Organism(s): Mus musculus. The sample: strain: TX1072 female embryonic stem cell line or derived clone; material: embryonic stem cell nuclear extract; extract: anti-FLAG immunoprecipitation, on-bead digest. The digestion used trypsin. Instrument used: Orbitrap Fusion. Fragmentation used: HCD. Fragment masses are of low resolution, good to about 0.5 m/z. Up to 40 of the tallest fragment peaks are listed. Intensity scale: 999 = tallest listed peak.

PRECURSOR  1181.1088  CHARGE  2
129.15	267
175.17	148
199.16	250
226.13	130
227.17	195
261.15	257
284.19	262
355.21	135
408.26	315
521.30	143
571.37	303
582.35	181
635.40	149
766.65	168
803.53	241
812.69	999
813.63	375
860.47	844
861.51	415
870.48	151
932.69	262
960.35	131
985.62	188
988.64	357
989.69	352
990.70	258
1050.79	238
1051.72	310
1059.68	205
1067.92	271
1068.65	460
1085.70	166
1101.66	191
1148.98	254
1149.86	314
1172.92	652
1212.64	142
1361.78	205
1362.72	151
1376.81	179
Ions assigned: y2 +NK 261.15 | y3 +F 408.26 | y4 +I 521.30 | y5 +N 635.40 | y7 +PA 803.53 | y8 +G 860.47 | y9 +K 988.64 | y10 +L 1101.66 | y12 +FQ 1376.81 | y16^2 932.69 | y19^2 +GVD 1067.92 | b2 +II 227.17 | b3 +G 284.19 | b8 870.48 | b9 +D 985.62 | y1-H2O 129.15 | y11-NH3 1212.64 | a2 199.16 | a4 355.21 | prec-NH3^2 1172.92 | y8+i 861.51
Top candidate: IIGVDENEDFQLKGPANIFNK (very likely)
Modified residues: none; Molecular formula: C106H165N27O34; Calculated monoisotopic mass: 2360.2012 Da; Precursor error: +0.8 ppm; Intensity explained: 52%; Measured neutral mass: 2360.203 Da